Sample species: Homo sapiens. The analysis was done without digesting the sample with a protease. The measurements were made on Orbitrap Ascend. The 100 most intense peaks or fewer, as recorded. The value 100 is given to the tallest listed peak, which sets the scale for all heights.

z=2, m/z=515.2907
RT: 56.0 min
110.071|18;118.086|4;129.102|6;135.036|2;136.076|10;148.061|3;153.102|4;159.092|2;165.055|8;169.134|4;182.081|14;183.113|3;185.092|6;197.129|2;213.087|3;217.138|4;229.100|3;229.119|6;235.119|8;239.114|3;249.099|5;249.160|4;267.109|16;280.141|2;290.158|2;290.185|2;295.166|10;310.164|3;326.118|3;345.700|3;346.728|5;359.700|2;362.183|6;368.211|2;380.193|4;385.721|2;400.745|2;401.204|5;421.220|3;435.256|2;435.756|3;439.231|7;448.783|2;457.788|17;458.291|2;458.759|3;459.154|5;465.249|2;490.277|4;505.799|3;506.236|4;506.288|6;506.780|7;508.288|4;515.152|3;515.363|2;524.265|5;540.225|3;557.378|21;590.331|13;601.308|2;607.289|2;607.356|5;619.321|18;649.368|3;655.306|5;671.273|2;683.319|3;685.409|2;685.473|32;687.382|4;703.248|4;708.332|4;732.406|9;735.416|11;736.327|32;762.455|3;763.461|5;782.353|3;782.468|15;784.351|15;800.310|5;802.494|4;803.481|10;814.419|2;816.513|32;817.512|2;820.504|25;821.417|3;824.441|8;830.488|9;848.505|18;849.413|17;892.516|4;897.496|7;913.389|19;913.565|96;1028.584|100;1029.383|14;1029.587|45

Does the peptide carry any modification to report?
Nope.

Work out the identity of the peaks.
110.071,imm H
136.076,imm Y
182.081,y1+
239.114,a2+
249.099,b2-H2O+
267.109,b2+
295.166,y2+
359.700,b6-NH3++
368.211,b6++
490.277,b4-H2O+
506.288,precursor-H2O++
506.780,precursor-NH3++
508.288,b4+
590.331,b5-NH3+
607.356,b5+
735.416,b6+
820.504,a7+
830.488,b7-H2O+
848.505,b7+
892.516,y7+

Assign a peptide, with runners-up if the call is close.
{"HEKLVQLY": "good"}
Probable second peptide in the scan: HELPLPHSV (2+, m/z 514.78): y1+ 118.086, b3+ 380.193, y4+ 439.231, y6+ 649.368, b6+ 687.382, y7+ 762.455, b7+ 824.441